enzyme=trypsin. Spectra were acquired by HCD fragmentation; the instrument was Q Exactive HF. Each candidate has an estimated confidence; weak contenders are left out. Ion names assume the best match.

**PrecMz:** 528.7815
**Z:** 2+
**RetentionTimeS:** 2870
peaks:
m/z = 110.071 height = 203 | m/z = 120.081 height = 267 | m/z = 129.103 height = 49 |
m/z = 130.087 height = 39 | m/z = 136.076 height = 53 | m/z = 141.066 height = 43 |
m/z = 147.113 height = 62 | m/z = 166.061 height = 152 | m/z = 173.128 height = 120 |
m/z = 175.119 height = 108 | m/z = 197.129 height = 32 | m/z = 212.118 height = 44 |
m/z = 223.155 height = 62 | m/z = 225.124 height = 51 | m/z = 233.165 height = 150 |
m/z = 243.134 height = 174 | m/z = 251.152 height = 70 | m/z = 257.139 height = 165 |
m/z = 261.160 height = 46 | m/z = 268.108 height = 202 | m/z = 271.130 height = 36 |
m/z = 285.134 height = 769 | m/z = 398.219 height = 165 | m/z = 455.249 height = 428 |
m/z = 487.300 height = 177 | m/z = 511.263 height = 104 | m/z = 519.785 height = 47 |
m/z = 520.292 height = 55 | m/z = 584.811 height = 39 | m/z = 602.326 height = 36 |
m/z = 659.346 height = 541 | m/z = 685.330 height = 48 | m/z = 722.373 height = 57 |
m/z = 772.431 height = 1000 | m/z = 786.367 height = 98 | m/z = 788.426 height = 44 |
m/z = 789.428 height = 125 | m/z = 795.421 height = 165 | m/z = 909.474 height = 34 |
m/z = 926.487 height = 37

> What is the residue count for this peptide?
Residue count: 9.

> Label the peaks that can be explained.
* 772.431 = y7
* 285.134 = b2
* 659.346 = y6
* 120.081 = imm(F)
* 110.071 = imm(H)
* 487.300 = y4
* 257.139 = a2
* 398.219 = b3
* 175.119 = y1
* 251.152 = int HL
* 223.155 = int HL-CO
* 602.326 = y5

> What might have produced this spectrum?
FHLGDALQR (confidence 99%)

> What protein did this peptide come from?
Uncharacterized protein (F2P81_019684, A0A6A4S698), residues 985 to 993 (not unique: other genes encoding it, 1).

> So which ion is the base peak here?
The m/z 772.431 peak is y7, meaning the last 7 residues (LGDALQR), charge 1+.

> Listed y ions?
y1, y4, y5, y6 and y7.